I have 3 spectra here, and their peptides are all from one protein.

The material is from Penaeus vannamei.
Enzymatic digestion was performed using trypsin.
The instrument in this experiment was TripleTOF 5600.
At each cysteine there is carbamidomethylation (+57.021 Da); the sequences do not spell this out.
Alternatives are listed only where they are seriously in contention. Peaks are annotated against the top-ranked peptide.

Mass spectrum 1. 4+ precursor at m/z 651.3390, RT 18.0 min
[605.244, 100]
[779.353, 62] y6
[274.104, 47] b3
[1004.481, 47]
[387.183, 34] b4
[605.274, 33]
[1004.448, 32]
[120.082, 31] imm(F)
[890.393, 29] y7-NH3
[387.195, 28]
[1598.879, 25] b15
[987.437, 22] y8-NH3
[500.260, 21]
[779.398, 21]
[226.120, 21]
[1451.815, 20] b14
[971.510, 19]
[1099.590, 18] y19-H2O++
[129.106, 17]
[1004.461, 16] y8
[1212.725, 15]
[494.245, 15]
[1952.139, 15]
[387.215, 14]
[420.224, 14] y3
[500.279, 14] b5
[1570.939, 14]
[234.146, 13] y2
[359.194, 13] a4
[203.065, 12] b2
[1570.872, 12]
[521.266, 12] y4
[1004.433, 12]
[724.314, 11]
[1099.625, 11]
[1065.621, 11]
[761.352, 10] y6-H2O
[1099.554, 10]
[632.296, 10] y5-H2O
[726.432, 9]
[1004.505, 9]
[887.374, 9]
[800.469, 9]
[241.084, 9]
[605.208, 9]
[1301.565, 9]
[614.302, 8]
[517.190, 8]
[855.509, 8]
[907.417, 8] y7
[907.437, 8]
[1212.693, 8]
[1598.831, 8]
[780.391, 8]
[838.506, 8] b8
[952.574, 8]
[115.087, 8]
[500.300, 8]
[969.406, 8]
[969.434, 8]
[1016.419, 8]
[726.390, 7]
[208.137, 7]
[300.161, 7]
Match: SDALIKPIKVEAEGFPQEETWSK [99%]

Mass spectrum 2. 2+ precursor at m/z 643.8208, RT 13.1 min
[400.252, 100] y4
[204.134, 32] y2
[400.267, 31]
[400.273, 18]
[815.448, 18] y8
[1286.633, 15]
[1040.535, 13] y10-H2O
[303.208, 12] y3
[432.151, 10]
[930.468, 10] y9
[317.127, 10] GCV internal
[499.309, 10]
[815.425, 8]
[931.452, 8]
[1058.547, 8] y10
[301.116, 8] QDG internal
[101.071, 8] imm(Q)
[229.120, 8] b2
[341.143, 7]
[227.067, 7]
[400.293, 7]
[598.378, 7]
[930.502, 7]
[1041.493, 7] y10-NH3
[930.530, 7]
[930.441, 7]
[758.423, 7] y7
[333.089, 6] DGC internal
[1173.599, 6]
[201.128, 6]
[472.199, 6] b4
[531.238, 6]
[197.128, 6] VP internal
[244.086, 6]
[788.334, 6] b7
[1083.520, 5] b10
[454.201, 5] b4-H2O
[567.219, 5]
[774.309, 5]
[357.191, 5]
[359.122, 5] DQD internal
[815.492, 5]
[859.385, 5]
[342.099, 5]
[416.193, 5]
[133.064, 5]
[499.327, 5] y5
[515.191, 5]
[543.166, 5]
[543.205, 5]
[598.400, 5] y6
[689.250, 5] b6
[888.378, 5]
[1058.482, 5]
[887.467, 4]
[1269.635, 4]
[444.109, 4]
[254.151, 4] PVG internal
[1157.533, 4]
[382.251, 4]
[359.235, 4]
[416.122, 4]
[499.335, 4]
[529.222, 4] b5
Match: LDQDGCVVPVGK [99%]

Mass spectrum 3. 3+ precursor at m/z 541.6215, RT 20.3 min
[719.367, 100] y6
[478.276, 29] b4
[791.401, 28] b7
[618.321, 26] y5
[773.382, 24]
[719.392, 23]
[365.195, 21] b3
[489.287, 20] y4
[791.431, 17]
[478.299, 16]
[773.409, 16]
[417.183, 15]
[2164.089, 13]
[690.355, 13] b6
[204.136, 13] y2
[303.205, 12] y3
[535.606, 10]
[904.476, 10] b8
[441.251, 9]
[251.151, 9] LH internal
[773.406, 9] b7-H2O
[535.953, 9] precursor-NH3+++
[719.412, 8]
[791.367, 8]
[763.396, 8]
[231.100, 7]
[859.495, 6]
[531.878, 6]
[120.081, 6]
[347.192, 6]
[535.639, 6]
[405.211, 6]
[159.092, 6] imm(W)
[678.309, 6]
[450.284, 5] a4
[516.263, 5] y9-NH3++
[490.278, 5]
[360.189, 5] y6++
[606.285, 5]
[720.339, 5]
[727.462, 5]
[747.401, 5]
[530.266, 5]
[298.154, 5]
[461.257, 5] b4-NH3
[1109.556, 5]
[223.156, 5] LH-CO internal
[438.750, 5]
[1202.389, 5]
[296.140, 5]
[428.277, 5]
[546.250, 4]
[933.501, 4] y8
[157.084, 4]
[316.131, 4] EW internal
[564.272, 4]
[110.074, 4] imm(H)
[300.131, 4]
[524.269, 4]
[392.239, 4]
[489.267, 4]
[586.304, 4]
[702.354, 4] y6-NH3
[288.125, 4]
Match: NLHLPDTITEWVGK [99%]

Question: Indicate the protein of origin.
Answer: Alpha-2-macroglobulin (C7M84_021513, A0A3R7LW48).

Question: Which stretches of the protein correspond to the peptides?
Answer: NLHLPDTITEWVGK (45-58), SDALIKPIKVEAEGFPQEETWSK (171-193), LDQDGCVVPVGK (352-363).

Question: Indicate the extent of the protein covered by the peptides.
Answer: 7% of the protein: 49 of 731 residues.